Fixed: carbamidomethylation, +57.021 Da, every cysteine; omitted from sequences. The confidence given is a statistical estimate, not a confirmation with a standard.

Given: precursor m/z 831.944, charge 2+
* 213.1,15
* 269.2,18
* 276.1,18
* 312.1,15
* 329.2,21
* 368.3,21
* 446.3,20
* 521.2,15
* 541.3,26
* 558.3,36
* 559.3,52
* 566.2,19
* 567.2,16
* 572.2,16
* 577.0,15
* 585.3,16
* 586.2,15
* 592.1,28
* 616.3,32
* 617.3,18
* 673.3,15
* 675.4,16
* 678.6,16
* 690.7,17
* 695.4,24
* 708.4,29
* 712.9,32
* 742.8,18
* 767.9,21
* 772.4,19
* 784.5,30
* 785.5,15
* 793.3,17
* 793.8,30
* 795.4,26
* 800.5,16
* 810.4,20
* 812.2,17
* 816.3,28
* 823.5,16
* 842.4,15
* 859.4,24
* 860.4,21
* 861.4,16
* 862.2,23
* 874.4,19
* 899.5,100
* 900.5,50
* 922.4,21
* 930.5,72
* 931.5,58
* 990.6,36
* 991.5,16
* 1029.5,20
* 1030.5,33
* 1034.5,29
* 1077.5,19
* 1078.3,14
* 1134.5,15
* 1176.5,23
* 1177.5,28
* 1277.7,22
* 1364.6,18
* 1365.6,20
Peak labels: 329.2: y3 +PGR | 558.3: y5 +QT | 673.3: y6 +D | 772.4: y7 +V | 859.4: y8 +S | 930.5: y9 +A | 1029.5: y10 +V | 1176.5: y11 +F | 1277.7: y12 +T | 1364.6: y13 +S | 767.9: y15^2+ +GL | 446.3: b9^2+ | 990.6: b10 +V | 842.4: y8-NH3 | 368.3: b4-H2O | 616.3: b6-H2O | 1077.5: a11 | 991.5: b10 13C
Possible peptides: {"KGLSTFVASVDQTPGR": "secure"}
Intensity explained: 29%
From protein: Cyanophycin synthetase (Tery_1965, Q113V7)
Position in protein: 716-731
Organism: Trichodesmium erythraeum
Measured neutral mass: 1661.873 Da
Order not shown by the fragments: G2-L3, Q12-T13, P14-R16

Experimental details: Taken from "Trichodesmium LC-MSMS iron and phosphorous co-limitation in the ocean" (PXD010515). Organism of origin: Trichodesmium erythraeum IMS101. Recorded for this sample: strain: IMS101. Protease used: trypsin. The measurements were made on Orbitrap Fusion. Expect fragment mass errors of up to 0.5 m/z.